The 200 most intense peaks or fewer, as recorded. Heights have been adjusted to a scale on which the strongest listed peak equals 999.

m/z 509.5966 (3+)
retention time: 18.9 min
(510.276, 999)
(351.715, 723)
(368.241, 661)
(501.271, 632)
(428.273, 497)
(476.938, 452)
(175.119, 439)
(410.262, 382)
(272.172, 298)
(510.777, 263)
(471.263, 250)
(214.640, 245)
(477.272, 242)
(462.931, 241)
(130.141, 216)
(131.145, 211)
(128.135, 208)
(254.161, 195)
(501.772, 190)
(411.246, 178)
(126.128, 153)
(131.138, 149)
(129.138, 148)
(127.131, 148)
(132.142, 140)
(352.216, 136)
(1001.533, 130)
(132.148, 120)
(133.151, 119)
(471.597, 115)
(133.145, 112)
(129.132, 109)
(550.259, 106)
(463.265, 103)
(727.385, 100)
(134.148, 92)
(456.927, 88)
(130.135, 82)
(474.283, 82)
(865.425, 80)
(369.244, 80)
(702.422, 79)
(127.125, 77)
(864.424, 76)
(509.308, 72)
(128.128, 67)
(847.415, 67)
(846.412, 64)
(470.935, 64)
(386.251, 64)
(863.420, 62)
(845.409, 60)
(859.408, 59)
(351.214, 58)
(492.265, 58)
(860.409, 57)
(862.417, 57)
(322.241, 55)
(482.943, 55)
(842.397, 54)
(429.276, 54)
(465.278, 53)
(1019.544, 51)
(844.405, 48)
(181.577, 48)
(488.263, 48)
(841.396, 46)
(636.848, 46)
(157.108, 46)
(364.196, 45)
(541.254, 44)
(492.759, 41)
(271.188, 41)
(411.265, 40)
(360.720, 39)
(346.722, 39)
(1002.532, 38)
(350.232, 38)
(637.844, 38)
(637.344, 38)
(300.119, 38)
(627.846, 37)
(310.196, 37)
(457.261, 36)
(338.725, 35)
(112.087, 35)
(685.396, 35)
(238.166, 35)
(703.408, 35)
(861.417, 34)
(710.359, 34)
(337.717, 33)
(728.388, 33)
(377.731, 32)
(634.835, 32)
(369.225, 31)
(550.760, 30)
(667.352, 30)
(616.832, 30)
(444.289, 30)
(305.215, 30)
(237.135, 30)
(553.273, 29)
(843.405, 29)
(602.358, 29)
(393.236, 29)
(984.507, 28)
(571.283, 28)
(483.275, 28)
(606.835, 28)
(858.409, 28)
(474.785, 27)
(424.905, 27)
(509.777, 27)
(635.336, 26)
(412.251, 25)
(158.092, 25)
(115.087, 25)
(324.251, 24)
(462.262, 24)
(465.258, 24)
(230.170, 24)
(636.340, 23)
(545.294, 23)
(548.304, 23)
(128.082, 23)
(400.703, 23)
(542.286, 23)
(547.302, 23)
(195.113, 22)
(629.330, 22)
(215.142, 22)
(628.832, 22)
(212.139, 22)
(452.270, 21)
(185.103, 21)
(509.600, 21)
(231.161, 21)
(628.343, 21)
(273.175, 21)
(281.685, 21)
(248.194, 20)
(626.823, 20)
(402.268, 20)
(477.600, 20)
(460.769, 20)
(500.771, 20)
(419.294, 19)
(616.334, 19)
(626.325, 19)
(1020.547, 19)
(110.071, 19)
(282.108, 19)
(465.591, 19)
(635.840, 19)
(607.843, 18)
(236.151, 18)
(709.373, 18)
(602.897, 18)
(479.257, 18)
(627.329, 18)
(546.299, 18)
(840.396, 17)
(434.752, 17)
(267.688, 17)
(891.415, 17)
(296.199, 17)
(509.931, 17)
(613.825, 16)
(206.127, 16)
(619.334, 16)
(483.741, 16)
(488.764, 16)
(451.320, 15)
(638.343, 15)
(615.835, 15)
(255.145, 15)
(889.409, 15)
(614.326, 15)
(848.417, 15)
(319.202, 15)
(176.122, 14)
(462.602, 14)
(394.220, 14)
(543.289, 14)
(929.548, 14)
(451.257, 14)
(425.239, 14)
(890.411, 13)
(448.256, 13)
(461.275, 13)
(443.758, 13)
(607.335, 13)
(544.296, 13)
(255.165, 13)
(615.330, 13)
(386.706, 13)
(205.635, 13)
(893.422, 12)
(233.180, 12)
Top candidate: (tmtpro)-RTGT(ph)PSDPRR
Certainty: 99%
Formula: C53[13C]7H105N20[15N]2O22P; Theoretical neutral mass: 1525.7687 Da; Precursor mass error: -0.5 ppm; Backbone bonds with an ion: 6 of 9; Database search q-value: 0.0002; Precursor neutral mass: 1525.768 Da; Order taken from the database: P5-D7, P8-R9
Fragment assignments: 175.119 [y1], 428.273 [y3], 214.640 [y3(2+)], 727.385 [y6], 364.196 [y6(2+)], 231.161 [b1(2+)], 281.685 [b2(2+)], 310.196 [b3(2+)], 400.703 [b4(2+)], 550.259 [b7(2+)], 157.108 [y1-H2O], 158.092 [y1-NH3], 410.262 [y3-H2O], 411.246 [y3-NH3], 206.127 [y3-NH3(2+)], 709.373 [y6-H2O], 710.359 [y6-NH3], 602.358 [b3-NH3], 702.422 [b4-H3PO4], 351.715 [b4-H3PO4(2+)], 443.758 [b6-H3PO4(2+)], 483.741 [b6-H2O(2+)], 1001.533 [b7-H3PO4], 501.271 [b7-H3PO4(2+)], 541.254 [b7-H2O(2+)], 627.846 [b9-H3PO4(2+)], 476.938 [prec-H3PO4(3+)], 509.600 [prec(3+)], 254.161 [int(PR)], 282.108 [int(PSD-H2O)], 300.119 [int(PSD)], 553.273 [int(PSDPR)], 112.087 [imm. R-NH3], 305.215 [tag ion], 126.128 [tag reporter], 127.125 [tag reporter], 127.131 [tag reporter], 128.128 [tag reporter], 128.135 [tag reporter], 129.132 [tag reporter], 129.138 [tag reporter], 130.135 [tag reporter], 130.141 [tag reporter], 131.138 [tag reporter], 131.145 [tag reporter], 132.142 [tag reporter], 132.148 [tag reporter], 133.145 [tag reporter], 133.151 [tag reporter], 134.148 [tag reporter], 176.122 [y1 iso1], 215.142 [y3(2+) iso1], 255.165 [int(PR) iso1], 352.216 [b4-H3PO4(2+) iso1], 411.265 [y3-H2O iso1], 412.251 [y3-NH3 iso1], 429.276 [y3 iso1], 477.272 [prec-H3PO4(3+) iso1], 501.772 [b7-H3PO4(2+) iso1], 509.931 [prec(3+) iso1], 550.760 [b7(2+) iso1], 628.343 [b9-H3PO4(2+) iso1], 728.388 [y6 iso1], 1002.532 [b7-H3PO4 iso1]

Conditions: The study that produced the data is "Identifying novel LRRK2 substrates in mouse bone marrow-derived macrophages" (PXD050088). The sample was sourced from Mus musculus. Experimental condition: material: bone marrow-derived macrophages. The digestion used trypsin. Spectra from Orbitrap Eclipse, fragmentation method HCD.